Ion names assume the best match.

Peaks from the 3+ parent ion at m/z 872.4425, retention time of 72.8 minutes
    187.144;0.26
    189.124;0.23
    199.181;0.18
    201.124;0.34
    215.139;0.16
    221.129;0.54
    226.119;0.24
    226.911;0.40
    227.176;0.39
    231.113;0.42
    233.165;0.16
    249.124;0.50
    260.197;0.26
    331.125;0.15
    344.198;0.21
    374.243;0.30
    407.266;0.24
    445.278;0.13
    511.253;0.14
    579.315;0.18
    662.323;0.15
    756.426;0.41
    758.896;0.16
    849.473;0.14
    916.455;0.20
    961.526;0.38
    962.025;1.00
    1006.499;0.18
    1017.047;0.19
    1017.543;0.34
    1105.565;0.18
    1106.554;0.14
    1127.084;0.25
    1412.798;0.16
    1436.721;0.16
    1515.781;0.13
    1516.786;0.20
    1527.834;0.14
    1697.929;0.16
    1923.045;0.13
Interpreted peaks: y2 (189.124) | b9 (1006.499) | b10 (1105.565) | b12^2+ (662.323) | b13 (1436.721)
Plausible peptides: {"TDLRFQSSAVM(+15.99)ALQEASEAYLVGL": "60%", "anything else": "40%"}

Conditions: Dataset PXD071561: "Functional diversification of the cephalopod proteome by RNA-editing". Material from Doryteuthis pealeii was analysed. The proteins had been digested by trypsin. Spectra were acquired by HCD fragmentation; the instrument was Orbitrap Exploris 480.